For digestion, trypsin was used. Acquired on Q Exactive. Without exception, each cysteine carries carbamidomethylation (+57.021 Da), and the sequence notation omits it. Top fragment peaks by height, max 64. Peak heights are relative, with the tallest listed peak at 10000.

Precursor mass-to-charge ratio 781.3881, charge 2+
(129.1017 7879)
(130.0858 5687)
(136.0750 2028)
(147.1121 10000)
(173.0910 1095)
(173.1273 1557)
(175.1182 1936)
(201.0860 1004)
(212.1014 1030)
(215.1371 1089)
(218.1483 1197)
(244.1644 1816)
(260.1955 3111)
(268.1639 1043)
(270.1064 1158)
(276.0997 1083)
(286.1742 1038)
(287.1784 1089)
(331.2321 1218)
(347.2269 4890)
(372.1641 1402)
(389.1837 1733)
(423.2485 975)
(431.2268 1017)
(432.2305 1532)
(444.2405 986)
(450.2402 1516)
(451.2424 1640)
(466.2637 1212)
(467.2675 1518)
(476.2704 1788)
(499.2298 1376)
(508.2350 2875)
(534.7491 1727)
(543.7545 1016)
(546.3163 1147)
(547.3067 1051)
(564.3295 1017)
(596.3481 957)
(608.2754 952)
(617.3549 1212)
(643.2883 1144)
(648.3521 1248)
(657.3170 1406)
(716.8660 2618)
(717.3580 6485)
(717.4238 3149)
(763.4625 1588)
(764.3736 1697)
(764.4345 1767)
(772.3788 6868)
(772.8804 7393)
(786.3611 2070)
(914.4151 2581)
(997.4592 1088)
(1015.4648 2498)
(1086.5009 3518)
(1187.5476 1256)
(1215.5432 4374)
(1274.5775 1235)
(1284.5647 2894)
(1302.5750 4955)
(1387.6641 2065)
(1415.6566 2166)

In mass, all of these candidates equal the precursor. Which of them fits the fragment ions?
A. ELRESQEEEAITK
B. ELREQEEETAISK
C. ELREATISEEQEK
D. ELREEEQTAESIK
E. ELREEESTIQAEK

D; ELREEEQTAESIK.

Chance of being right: 0.99
Ion assignments:
y1 +K 147.1121
y2 +I 260.1955
y3 +S 347.2269
y4 +E 476.2704
y5 +A 547.3067
y6 +T 648.3521
y12 2+ 716.8660
b5 657.3170
b6 +E 786.3611
b7 +Q 914.4151
b8 +T 1015.4648
b8 2+ 508.2350
b9 +A 1086.5009
b9 2+ 543.7545
b10 +E 1215.5432
b10 2+ 608.2754
b11 +S 1302.5750
b12 +I 1415.6566
y1-H2O 129.1017
y1-NH3 130.0858
b8-H2O 997.4592
b8-H2O 2+ 499.2298
b9-H2O 2+ 534.7491
b11-H2O 1284.5647
a2 215.1371
a10 1187.5476
a11 1274.5775
a12 1387.6641
p-H2O 2+ 772.3788
internal TA 173.0910
internal AE 201.0860
p-H2O 2+ isotope 772.8804